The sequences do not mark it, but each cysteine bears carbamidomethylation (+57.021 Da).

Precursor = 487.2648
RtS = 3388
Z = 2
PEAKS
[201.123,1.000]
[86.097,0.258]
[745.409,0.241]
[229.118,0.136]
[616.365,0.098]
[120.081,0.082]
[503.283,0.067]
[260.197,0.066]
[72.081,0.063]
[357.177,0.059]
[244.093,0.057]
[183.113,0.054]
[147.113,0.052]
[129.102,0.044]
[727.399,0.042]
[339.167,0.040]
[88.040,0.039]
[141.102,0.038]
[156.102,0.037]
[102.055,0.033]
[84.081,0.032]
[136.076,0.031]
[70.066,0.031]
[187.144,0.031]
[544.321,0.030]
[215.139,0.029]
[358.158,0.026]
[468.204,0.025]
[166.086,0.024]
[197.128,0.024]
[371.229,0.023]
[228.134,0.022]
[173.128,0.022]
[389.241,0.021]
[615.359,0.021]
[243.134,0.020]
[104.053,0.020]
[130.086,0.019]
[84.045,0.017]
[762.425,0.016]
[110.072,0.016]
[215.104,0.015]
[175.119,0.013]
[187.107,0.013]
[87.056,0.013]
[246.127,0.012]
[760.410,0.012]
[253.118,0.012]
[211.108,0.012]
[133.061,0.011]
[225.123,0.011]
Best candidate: DIEINELK 0.99
PTMs: none; Monoisotopic mass: 972.5128 Da; Error: +2.3 ppm; Share of listed intensity explained: 79%; Cleavages seen: 6 of 7; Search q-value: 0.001; Protein match: Coiled-coil protein (GL50803_00113677, A0A644F1V6); Location: 488-495; Taxon: Giardia intestinalis
Matched peaks: 201.123 (a2), 86.097 (imm L/I), 745.409 (y6), 229.118 (b2), 616.365 (y5), 503.283 (y4), 260.197 (y2), 357.177 (int EIN), 244.093 (int NE), 147.113 (y1), 129.102 (y1-H2O), 727.399 (y6-H2O), 339.167 (int EIN-H2O), 88.040 (a1), 102.055 (imm E), 84.081 (imm K-NH3), 215.139 (int IE-CO), 358.158 (b3), 371.229 (y3-H2O), 228.134 (int IN), 389.241 (y3), 243.134 (int IE), 130.086 (y1-NH3), 84.045 (imm E-H2O), 87.056 (imm N), 211.108 (b2-H2O), 225.123 (int IE-H2O)

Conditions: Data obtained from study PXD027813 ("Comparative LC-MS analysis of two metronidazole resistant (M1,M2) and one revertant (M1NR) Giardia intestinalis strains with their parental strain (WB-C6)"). The sample comes from Giardia lamblia ATCC 50803. Experimental condition: material: trophozoite cells; medium: TYI-S-33; strain: WB-C6; genotype: parental, metronidazole sensitive. For digestion, trypsin was used. Recorded with HCD fragmentation (instrument: Q Exactive Plus).